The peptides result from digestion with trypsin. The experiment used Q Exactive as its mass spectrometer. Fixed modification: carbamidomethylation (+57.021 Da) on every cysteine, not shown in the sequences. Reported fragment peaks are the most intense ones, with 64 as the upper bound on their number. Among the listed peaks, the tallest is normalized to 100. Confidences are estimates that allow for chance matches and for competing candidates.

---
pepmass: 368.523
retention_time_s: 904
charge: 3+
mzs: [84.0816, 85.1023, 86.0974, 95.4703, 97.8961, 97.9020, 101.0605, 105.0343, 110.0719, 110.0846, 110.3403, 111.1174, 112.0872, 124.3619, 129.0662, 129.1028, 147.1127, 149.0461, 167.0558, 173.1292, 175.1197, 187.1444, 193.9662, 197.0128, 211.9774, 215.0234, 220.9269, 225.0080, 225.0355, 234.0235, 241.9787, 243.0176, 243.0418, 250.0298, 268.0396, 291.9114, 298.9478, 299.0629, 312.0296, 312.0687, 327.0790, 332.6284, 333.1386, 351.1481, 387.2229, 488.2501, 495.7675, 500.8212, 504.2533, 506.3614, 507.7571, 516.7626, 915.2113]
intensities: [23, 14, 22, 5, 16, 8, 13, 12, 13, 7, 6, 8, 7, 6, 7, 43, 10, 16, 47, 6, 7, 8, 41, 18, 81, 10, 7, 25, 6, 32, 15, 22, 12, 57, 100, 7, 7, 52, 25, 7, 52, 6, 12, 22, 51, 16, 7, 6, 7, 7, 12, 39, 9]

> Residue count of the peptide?
10 residues.

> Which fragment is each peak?
175.1197 (y(1) +R), 504.2533 (y(4) +NQS), 387.2229 (y(6)^2 +LR), 488.2501 (y(8)^2 +SD), 516.7626 (y(9)^2 +G), 129.0662 (b(2) +AG), 507.7571 (y(9)-H2O^2), 86.0974 (imm(L/I)), 112.0872 (imm(R-NH3))

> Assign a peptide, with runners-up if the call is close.
AGSDLRNQSR [confident]

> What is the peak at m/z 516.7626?
The peak at m/z 516.7626 comes from y(9)^2, that is, the last 9 residues (GSDLRNQSR), charge 2+.

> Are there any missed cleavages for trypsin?
1 missed: after R6.

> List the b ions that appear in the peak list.
b2.

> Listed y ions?
y1, y4, y6, y8 and y9.